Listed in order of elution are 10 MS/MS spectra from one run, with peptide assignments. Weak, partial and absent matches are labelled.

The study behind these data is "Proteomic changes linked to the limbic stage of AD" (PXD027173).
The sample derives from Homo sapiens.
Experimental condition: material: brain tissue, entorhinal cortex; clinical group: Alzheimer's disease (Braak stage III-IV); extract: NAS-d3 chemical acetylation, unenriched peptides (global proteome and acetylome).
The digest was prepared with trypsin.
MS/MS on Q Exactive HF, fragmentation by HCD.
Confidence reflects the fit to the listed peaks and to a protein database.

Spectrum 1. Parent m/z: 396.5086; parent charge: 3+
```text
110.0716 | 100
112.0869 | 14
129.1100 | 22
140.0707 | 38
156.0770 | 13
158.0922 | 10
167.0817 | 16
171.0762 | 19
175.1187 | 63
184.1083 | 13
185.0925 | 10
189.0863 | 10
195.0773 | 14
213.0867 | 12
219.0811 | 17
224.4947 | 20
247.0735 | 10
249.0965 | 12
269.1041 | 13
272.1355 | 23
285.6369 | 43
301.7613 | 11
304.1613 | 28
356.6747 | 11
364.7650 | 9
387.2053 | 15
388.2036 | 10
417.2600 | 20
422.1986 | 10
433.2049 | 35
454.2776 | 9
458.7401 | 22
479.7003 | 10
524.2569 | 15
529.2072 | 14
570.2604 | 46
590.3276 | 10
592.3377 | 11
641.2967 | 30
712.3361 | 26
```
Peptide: QTDMAAHEER, near certain
Calculated mass: 1186.5037 Da; From protein: Spectrin alpha chain, non-erythrocytic 1 (SPTAN1, Q13813); Species: Homo sapiens; Peptide ends: one end was not made by the enzyme
Ions assigned: Imm-H at 110.0716, Imm-R-NH3 at 112.0869, y1-NH3 at 158.0922, y1 at 175.1187, b2-NH3 at 213.0867, DM-CO internal at 219.0811, DM internal at 247.0735, y4++ at 285.6369, y2 at 304.1613, y6++ at 356.6747, y7++ at 422.1986, y3 at 433.2049, y8++ at 479.7003, b5-H2O at 529.2072, y4 at 570.2604, y5 at 641.2967, y6 at 712.3361

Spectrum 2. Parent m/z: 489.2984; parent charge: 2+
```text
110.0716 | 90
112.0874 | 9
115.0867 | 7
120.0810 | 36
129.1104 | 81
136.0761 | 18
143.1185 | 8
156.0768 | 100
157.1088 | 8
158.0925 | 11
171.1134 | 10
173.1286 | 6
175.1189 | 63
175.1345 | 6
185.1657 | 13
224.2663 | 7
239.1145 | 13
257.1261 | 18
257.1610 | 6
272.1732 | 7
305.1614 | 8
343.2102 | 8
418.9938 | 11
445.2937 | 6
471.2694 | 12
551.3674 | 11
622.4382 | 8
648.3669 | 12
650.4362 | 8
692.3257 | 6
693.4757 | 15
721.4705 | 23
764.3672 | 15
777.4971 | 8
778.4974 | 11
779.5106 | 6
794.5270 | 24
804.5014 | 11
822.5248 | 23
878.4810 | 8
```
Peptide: RPLLAVATH, near certain
Calculated mass: 976.5818 Da; From protein: Acyl-coenzyme A thioesterase MBLAC2 (MBLAC2, Q68D91); Species: Homo sapiens; Peptide ends: one end was not made by the enzyme
Ions assigned: Imm-H at 110.0716, Imm-R-NH3 at 112.0874, y1 at 156.0768, y2-H2O at 239.1145, y2 at 257.1261, b5 at 551.3674, a6 at 622.4382, b6 at 650.4362, a7 at 693.4757, b7 at 721.4705, a8 at 794.5270, b8-H2O at 804.5014, b8 at 822.5248

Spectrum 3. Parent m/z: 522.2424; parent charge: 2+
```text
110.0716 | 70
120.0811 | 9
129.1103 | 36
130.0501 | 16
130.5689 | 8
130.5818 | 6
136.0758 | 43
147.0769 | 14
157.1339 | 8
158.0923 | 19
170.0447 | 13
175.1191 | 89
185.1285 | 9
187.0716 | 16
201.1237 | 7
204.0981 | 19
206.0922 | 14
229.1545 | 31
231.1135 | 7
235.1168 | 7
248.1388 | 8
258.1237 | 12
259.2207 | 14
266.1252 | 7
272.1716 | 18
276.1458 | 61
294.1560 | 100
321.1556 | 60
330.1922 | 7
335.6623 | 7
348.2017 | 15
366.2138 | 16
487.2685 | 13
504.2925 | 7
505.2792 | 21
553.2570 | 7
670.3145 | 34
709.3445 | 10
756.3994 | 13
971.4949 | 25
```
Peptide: HQGVMVGMGQ, very likely
Calculated mass: 1042.4688 Da; Peptide ends: one end was not made by the enzyme
Ions assigned: Imm-H at 110.0716, y1-NH3 at 130.0501, y1 at 147.0769, y2-NH3 at 187.0716, y2 at 204.0981, b2 at 266.1252, b5 at 553.2570, b7 at 709.3445

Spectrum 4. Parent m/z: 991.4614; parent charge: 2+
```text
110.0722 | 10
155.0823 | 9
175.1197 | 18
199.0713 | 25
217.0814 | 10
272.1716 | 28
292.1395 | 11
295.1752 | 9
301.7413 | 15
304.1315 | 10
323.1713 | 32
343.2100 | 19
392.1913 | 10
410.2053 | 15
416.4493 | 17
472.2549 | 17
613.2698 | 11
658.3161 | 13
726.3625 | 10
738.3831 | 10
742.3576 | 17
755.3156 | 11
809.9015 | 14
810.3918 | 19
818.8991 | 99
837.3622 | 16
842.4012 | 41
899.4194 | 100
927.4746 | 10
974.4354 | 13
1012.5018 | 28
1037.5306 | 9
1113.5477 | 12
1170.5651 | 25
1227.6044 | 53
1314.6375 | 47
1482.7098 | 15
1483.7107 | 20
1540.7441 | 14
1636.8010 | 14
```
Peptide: DTEPGPASGGTLGPSGEEAPR, near certain
Calculated mass: 1980.9025 Da; From protein: Protein MTSS 2 (MTSS2, Q765P7); Species: Homo sapiens
Ions assigned: PG internal at 155.0823, y1 at 175.1197, b2-H2O at 199.0713, b2 at 217.0814, y2 at 272.1716, PGPA internal at 323.1713, y3 at 343.2100, PGPAS internal at 410.2053, y4 at 472.2549, y6 at 658.3161, b8 at 755.3156, y18-H2O++ at 809.9015, y18-NH3++ at 810.3918, y18++ at 818.8991, y8 at 842.4012, y9 at 899.4194, y10 at 1012.5018, y11 at 1113.5477, y12 at 1170.5651, y13 at 1227.6044, y14 at 1314.6375, y16 at 1482.7098, y16 isotope at 1483.7107, y18 at 1636.8010

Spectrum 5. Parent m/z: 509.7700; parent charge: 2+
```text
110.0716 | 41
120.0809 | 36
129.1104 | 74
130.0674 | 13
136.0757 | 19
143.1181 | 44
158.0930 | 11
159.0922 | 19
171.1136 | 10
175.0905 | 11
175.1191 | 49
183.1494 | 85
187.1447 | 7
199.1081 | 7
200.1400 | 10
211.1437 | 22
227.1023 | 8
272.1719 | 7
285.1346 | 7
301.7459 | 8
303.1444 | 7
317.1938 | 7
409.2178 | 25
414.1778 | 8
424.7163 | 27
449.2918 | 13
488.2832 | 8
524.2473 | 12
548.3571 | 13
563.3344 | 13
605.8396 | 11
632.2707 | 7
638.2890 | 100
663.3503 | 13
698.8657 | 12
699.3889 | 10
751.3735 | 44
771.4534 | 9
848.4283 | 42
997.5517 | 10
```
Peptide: GLPINDFSR, near certain
Calculated mass: 1017.5243 Da; From protein: Malate dehydrogenase, cytoplasmic (MDH1, P40925); Species: Homo sapiens; Peptide ends: one end was not made by the enzyme
Ions assigned: Imm-F at 120.0809, a2 at 143.1181, y1-NH3 at 158.0930, b2 at 171.1136, y1 at 175.1191, LP-CO internal at 183.1494, LP internal at 211.1437, y3 at 409.2178, y7++ at 424.7163, y4 at 524.2473, y5 at 638.2890, y6 at 751.3735, y7 at 848.4283

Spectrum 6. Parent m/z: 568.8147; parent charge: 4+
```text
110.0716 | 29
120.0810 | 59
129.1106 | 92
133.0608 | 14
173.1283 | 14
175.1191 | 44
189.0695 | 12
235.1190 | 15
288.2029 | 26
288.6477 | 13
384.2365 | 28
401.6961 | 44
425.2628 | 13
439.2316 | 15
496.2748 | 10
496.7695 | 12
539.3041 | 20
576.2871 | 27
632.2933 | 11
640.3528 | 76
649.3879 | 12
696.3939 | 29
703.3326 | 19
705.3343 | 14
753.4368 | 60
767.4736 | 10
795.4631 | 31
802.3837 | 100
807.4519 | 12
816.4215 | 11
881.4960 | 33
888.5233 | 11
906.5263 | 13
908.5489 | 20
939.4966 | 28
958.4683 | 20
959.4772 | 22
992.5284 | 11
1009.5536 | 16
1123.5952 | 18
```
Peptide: MGTP[+15.9949]YLQKVLNQQLTNHIR as its M+2 isotope, likely / M[+15.9949]GTPYLQKVLNQQLTNHIR as its M+2 isotope, long shot
From protein: Dynamin-1 (DNM1, Q05193); Species: Homo sapiens
Ions assigned, taking the likeliest candidate: Imm-H at 110.0716, y1 at 175.1191, b2 at 189.0695, y2 at 288.2029, y3 at 425.2628, y8-H2O++ at 496.2748, y8-NH3++ at 496.7695, y4 at 539.3041, y5 at 640.3528, y6 at 753.4368, y7 at 881.4960, y8-NH3 at 992.5284, y8 at 1009.5536, y9 at 1123.5952

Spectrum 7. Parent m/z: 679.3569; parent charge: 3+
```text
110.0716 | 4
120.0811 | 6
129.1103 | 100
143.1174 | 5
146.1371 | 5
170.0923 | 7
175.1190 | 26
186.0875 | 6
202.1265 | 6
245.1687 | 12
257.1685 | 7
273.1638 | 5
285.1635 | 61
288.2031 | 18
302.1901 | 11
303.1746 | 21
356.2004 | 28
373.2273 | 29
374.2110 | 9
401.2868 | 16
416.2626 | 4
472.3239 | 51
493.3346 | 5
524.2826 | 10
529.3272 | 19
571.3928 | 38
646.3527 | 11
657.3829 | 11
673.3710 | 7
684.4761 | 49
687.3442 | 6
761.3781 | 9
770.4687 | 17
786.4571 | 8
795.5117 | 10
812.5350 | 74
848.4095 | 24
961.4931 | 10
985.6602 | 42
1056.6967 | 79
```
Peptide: ANVKSGAIM[+15.9949]ANLSDTEIQR as its M+2 isotope, very likely
Calculated mass: 2033.0212 Da; From protein: Liprin-alpha-3 (PPFIA3, O75145); Species: Homo sapiens
Ions assigned: y1 at 175.1190, b2 at 186.0875, y2 at 303.1746, y3 at 416.2626, y5 at 646.3527, y6 at 761.3781, y7 at 848.4095, y8 at 961.4931

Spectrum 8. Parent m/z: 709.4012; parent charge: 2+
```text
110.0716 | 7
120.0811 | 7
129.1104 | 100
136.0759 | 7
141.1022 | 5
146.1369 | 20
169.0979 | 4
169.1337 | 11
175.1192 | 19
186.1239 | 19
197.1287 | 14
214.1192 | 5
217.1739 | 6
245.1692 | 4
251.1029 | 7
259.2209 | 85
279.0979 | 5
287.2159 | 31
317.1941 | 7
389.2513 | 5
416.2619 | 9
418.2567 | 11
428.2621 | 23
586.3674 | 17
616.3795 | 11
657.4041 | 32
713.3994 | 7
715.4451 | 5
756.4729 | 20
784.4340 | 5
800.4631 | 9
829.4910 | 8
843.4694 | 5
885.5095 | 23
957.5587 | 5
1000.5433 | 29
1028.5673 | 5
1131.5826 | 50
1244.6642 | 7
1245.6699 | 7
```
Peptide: GKALLT[+79.9663]PVAIAAGR, long shot
Ions assigned: b2-NH3 at 169.0979, y1 at 175.1192, b2 at 186.1239, y7 at 657.4041

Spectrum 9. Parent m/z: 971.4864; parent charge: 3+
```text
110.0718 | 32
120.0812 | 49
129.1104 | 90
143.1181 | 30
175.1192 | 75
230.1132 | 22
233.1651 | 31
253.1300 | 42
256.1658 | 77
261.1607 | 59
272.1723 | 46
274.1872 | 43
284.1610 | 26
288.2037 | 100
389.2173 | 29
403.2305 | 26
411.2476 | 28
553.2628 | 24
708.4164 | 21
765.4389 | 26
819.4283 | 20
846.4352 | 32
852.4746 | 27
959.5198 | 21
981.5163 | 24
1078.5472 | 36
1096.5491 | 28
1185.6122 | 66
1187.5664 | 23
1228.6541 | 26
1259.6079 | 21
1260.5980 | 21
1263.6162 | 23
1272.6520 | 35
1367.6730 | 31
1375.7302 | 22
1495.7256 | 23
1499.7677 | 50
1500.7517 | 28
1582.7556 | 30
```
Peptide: AALMNQQFLC[+57.0215]VHGGLSPEINTLDDIR, very likely
Calculated mass: 2911.4320 Da; From protein: Protein phosphatase 3 catalytic subunit alpha (PPP3CA, Q08209); Species: Homo sapiens; Peptide ends: one end was not made by the enzyme
Ions assigned: Imm-H at 110.0718, Imm-F at 120.0812, y1 at 175.1192, FL-CO internal at 233.1651, b3 at 256.1658, FL internal at 261.1607, y2 at 288.2037, QFL internal at 389.2173, y3 at 403.2305, y7 at 846.4352, y8 at 959.5198, y19++ at 1078.5472, y10 at 1185.6122, y22++ at 1263.6162, y11 at 1272.6520, y14 at 1499.7677

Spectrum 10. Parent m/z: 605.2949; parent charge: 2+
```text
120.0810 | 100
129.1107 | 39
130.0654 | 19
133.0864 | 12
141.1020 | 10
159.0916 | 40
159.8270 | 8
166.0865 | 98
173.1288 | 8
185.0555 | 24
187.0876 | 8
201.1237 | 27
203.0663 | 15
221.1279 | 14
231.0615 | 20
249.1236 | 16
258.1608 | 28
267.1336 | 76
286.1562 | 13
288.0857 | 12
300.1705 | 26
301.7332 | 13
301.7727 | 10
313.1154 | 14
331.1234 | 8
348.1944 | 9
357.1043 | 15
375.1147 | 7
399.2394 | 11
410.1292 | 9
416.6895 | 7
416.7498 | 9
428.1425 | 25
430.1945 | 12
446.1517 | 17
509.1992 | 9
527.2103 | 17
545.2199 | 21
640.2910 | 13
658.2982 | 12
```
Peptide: DDGSAVIWVTF, near certain
Calculated mass: 1208.5714 Da; From protein: Coactosin-like protein (COTL1, Q14019); Species: Homo sapiens; Peptide ends: one end was not made by the enzyme
Ions assigned: Imm-F at 120.0810, Imm-W at 159.0916, y1 at 166.0865, VT-CO internal at 173.1288, VT internal at 201.1237, a2 at 203.0663, b2 at 231.0615, y2-H2O at 249.1236, WV-CO internal at 258.1608, y2 at 267.1336, WV internal at 286.1562, b3 at 288.0857, IW internal at 300.1705, DGSA internal at 331.1234, y3-H2O at 348.1944, b4-H2O at 357.1043, b4 at 375.1147, VIW internal at 399.2394, b5-H2O at 428.1425, b5 at 446.1517, b6-H2O at 527.2103, b6 at 545.2199, b7-H2O at 640.2910, b7 at 658.2982